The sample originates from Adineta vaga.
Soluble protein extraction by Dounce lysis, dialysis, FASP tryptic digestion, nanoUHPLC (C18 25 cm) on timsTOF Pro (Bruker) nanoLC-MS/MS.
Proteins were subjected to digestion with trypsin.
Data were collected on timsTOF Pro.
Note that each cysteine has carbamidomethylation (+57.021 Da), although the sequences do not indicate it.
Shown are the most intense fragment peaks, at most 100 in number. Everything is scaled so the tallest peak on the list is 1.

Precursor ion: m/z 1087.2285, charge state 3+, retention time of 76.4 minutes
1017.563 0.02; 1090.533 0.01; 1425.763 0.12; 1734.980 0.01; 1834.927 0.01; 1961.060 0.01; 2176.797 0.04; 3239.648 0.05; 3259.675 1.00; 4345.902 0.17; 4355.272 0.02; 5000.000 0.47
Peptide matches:
1) EKQELIDEWQPEPLVPPVDPNHPALNVR: 0.60
Measured neutral mass: 3258.664 Da
Peak assignments: 1017.563 y9; 1425.763 y13; 1734.980 y16; 1834.927 b15; 1961.060 y18; 3259.675 parent